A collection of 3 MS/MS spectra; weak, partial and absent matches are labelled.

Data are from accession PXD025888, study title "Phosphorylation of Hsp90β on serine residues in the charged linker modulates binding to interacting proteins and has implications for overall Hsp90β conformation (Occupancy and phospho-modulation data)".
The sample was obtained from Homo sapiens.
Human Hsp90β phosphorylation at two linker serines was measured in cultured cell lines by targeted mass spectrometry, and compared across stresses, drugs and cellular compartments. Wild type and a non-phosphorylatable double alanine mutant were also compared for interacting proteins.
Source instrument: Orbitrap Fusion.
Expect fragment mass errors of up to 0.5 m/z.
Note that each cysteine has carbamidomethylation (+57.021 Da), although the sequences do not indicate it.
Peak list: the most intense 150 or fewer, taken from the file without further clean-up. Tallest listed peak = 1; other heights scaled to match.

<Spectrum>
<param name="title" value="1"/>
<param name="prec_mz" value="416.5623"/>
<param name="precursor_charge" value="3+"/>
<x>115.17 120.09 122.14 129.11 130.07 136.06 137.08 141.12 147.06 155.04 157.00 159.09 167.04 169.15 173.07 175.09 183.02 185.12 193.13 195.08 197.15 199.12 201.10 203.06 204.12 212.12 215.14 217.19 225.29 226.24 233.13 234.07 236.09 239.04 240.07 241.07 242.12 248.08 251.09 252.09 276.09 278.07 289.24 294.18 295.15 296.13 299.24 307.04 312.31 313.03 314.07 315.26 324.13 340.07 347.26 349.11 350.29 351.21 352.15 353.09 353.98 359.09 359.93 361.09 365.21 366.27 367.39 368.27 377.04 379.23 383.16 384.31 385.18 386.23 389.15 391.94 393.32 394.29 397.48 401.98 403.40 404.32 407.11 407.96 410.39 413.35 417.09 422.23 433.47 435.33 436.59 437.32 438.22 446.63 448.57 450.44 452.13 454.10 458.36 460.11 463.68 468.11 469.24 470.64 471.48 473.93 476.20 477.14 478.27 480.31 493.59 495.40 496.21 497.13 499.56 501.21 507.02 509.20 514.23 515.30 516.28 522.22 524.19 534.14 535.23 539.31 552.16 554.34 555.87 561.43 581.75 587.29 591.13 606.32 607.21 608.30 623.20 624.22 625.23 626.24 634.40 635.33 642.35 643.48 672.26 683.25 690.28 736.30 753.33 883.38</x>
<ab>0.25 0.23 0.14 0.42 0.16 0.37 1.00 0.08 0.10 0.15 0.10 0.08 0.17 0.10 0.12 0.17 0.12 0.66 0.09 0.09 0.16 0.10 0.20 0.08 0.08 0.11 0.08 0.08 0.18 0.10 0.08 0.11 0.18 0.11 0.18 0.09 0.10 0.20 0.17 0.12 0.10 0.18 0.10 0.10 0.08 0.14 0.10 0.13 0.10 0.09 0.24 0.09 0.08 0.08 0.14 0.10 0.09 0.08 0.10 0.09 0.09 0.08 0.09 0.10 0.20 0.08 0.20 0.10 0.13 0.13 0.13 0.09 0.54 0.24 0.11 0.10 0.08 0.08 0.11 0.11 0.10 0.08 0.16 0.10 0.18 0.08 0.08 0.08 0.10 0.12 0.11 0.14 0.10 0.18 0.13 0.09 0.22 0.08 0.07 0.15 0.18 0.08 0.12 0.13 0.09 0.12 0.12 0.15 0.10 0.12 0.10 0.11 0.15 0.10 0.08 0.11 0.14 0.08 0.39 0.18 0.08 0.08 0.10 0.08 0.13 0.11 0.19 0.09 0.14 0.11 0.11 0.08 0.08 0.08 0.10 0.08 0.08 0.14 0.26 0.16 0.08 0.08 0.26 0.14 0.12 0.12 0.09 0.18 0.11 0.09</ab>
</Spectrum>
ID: VK[Label:13C(6)15N(2)]ELQQEAER[Label:13C(6)15N(4)]
Confidence: 99%
Chemical formula: C39[13C]12H88N10[15N]6O19; Calculated monoisotopic mass: 1246.6636 Da; Explained intensity: 14%; Precursor neutral mass: 1246.665 Da
Annotation: 185.12: y1+ | 385.18: y3+ | 514.23: y4+ | 642.35: y5+ | 314.07: y2+ | 365.21: b3+ | 515.30: y4+ isotope | 236.09: b2+ | 643.48: y5+ isotope | 883.38: y7+ | 606.32: b5+

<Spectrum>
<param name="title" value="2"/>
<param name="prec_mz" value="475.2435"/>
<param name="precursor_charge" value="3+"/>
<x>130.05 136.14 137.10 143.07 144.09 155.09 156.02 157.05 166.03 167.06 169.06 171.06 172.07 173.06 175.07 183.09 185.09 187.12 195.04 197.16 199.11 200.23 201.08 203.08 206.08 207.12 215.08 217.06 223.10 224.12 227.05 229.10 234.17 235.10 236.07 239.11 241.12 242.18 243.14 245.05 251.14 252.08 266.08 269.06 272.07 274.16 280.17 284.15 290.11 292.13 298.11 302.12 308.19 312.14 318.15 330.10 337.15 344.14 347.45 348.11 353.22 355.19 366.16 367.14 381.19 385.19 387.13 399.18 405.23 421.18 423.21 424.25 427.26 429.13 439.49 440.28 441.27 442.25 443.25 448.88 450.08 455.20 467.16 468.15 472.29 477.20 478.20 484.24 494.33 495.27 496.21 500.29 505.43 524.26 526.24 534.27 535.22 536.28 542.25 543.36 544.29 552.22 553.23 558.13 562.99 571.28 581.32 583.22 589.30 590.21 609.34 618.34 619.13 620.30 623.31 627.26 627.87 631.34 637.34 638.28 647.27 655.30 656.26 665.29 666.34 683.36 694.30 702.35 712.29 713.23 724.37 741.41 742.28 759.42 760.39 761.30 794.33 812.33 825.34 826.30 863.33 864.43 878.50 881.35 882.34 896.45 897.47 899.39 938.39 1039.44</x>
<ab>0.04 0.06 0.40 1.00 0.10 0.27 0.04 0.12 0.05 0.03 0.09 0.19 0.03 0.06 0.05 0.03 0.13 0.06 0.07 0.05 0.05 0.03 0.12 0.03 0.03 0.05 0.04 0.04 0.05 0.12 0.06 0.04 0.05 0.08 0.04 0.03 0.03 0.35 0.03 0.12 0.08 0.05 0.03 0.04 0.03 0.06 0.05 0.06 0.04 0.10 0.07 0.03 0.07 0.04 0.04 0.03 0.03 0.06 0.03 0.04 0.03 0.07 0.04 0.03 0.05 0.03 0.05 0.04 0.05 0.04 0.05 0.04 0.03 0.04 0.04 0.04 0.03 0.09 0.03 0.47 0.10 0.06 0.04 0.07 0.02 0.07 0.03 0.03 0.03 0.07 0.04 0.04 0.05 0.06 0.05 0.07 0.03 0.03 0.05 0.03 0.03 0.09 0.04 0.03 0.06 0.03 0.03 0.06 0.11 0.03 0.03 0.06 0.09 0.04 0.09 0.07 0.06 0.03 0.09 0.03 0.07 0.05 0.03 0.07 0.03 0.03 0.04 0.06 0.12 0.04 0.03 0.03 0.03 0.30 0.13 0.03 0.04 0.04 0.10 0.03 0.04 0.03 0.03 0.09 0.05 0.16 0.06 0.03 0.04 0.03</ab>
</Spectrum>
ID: not identified
Precursor neutral mass: 1422.709 Da

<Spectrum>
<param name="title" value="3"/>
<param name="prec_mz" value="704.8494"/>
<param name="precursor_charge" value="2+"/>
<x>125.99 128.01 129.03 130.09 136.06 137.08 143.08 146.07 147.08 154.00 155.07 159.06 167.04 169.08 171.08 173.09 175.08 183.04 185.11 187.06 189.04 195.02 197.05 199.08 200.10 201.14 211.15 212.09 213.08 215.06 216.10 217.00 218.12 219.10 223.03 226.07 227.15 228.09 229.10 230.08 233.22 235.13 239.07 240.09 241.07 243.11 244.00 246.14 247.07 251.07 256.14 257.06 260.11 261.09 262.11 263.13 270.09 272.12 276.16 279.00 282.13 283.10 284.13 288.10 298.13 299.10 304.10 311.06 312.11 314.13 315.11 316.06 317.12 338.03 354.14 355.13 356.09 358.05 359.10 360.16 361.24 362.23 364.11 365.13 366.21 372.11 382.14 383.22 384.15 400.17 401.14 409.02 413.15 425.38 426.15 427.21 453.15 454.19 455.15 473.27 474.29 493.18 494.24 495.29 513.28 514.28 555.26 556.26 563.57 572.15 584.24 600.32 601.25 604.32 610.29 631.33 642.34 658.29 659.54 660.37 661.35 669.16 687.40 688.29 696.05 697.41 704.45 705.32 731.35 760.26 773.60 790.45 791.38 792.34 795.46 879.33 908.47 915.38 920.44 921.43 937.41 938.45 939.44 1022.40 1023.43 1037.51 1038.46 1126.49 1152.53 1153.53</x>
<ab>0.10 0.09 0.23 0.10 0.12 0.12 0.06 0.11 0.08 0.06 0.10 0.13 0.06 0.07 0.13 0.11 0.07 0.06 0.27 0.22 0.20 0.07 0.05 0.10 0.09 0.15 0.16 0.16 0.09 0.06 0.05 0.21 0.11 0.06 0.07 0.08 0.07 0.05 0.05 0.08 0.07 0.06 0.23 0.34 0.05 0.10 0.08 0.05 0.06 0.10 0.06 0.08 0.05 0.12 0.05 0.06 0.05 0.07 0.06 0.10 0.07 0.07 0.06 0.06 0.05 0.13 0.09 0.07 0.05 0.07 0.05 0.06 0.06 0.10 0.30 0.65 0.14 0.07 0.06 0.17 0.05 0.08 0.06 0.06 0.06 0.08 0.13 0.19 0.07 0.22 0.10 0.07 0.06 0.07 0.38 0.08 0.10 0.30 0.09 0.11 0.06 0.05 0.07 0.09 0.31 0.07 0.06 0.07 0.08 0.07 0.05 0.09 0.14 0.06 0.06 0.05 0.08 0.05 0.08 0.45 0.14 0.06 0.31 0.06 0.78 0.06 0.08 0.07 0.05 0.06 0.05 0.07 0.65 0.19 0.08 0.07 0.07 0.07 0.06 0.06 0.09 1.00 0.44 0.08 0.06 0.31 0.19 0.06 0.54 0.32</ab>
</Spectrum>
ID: QQDVFMFLTNR[Label:13C(6)15N(4)]
Confidence: 99%
Chemical formula: C56[13C]6H95N13[15N]4O18S; Calculated monoisotopic mass: 1407.6844 Da; Explained intensity: 50%; Precursor neutral mass: 1407.684 Da
Annotation: 938.45: y7+ | 696.05: p-H2O++ | 791.38: y6+ | 355.13: b3-NH3+ | 1152.53: y9+ | 660.37: y5+ | 939.44: y7+ isotope | 240.09: b2-NH3+ | 1153.53: y9+ isotope | 513.28: y4+ | 1037.51: y8+ | 354.14: b3-H2O+ | 454.19: b4-NH3+ | 185.11: y1+ | 239.07: b2-H2O+ | 400.17: y3+ | 792.34: y6+ isotope | 383.22: y3-NH3+ | 1038.46: y8+ isotope | 356.09: b3-NH3+ isotope | 601.25: b5-NH3+ | 661.35: y5+ isotope | 382.14: y3-H2O+ | 299.10: y2+ | 453.15: b4-H2O+ | 495.29: y4-H2O+ | 600.32: b5-H2O+ | 455.15: b4-NH3+ isotope | 257.06: b2+ | 642.34: y5-H2O+ | 372.11: b3+ | 384.15: y3-NH3+ isotope | 282.13: y2-NH3+ | 879.33: b7-NH3+ | 514.28: y4+ isotope | 921.43: y7-NH3+ | 920.44: y7-H2O+ | 229.10: a2+ | 731.35: b6-H2O+